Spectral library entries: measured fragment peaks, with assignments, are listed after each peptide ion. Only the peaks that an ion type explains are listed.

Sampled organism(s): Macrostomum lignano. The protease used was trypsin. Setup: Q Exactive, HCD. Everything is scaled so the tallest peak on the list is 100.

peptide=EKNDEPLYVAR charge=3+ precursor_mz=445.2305
102.055 / 19 [a1+]
136.076 / 55 [imm. Y]
158.092 / 9 [y1-NH3+]
175.119 / 51 [y1+]
227.103 / 7 [int EP]
229.130 / 16 [y2-NH3+]
235.144 / 14 [int YV-CO]
240.134 / 11 [b2-H2O+]
246.156 / 23 [y2+]
263.139 / 7 [int YV]
345.224 / 44 [y3+]
469.204 / 15 [b4-H2O+]
508.288 / 100 [y4+]
598.247 / 8 [b5-H2O+]
616.258 / 8 [b5+]
621.372 / 20 [y5+]
718.425 / 11 [y6+]
Confidence in the match: 99%

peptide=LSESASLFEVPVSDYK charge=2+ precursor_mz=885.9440
102.055 / 15 [imm. E]
120.081 / 49 [imm. F]
129.102 / 37 [y1-H2O+]
130.086 / 8 [y1-NH3+]
136.076 / 23 [imm. Y]
147.113 / 13 [y1+]
169.134 / 12 [int VP-CO]
173.129 / 20 [a2+]
183.113 / 21 [b2-H2O+]
197.129 / 11 [int VP]
199.072 / 14 [int SE-H2O]
201.124 / 25 [b2+]
217.083 / 19 [int SE]
277.118 / 16 [int FE]
284.160 / 9 [int PVS]
286.103 / 18 [int SES-H2O]
304.114 / 10 [int SES]
310.176 / 27 [y2+]
312.155 / 13 [b3-H2O+]
376.185 / 8 [int FEV]
399.188 / 38 [b4-H2O+]
512.235 / 25 [y4+]
562.253 / 10 [int PVSDY]
708.357 / 100 [y6+]
807.428 / 14 [y7+]
936.468 / 10 [y8+]
1083.538 / 18 [y9+]
1283.653 / 9 [y11+]
Confidence in the match: 99%

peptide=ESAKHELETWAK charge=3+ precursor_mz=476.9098
102.056 / 57 [a1+]
110.072 / 31 [imm. H]
129.102 / 100 [y1-H2O+]
130.086 / 49 [y1-NH3+]
147.113 / 48 [y1+]
159.092 / 77 [imm. W]
200.140 / 13 [y2-H2O+]
218.150 / 33 [y2+]
267.109 / 10 [int HE]
288.134 / 11 [int TW]
332.656 / 16 [b6-H2O++]
404.229 / 15 [y3+]
505.278 / 19 [y4+]
507.256 / 12 [y8++]
535.263 / 13 [b5-H2O+]
634.320 / 16 [y5+]
664.305 / 16 [b6-H2O+]
747.405 / 11 [y6+]
Confidence in the match: 99%

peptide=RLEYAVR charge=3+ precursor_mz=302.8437
102.055 / 12 [imm. E]
112.087 / 11 [imm. R-NH3]
136.076 / 59 [imm. Y]
157.109 / 11 [y1-H2O+]
158.093 / 15 [y1-NH3+]
175.119 / 100 [y1+]
242.198 / 11 [a2+]
270.193 / 19 [b2+]
274.187 / 22 [y2+]
345.224 / 31 [y3+]
371.240 / 14 [a3+]
399.235 / 27 [b3+]
508.288 / 6 [y4+]
Confidence in the match: 98%